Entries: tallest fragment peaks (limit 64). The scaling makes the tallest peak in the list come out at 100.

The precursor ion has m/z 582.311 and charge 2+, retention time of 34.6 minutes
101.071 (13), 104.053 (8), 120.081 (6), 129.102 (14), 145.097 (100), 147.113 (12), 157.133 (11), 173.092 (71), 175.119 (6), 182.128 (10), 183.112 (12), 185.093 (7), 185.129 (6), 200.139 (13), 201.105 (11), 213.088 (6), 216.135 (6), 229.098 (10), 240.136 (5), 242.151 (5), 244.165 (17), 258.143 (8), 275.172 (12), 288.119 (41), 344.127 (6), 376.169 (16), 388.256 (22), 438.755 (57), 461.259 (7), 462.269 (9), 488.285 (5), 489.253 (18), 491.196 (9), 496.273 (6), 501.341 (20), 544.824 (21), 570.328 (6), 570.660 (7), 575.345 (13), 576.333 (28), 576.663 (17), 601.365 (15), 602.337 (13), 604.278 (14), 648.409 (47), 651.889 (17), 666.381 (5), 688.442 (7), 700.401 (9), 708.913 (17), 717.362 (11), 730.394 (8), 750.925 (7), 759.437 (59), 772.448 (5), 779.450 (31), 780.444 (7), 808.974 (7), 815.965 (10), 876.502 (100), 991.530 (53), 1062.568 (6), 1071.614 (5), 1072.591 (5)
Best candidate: TADPMFLLQK (near certain)
Backbone bonds with an ion: 9 of 9
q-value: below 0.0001
Source protein: Kynurenine 3-monooxygenase (kmo, F0RAN6)
Residues: 369-378
Species: Cellulophaga lytica
Observed mass: 1162.607 Da
Residues whose order the peaks leave open: none
Assignments:
147.113  y1
275.172  y2
388.256  y3
501.341  y4
648.409  y5
779.450  y6
876.502  y7
438.755  y7 2+
991.530  y8
496.273  y8 2+
1062.568  y9
173.092  b2
288.119  b3
129.102  y1-H2O
258.143  y2-NH3
145.097  a2
185.093  internal DP-CO
213.088  internal DP
242.151  internal LQ
344.127  internal DPM
376.169  internal PMF
489.253  internal PMFL
491.196  internal DPMF
602.337  internal PMFLL
730.394  internal PMFLLQ
101.071  Imm-Q
104.053  Imm-M
120.081  Imm-F

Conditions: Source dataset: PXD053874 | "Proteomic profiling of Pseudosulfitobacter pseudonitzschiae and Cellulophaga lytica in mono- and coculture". Organisms in this study: Cellulophaga lytica and Pseudosulfitobacter pseudonitzschiae. Sample conditions: material: cells from agar colonies; medium: RMAR agar (1.2% agar). Digestion of the proteins employed trypsin. Spectra were recorded on Orbitrap Exploris 480 using HCD fragmentation.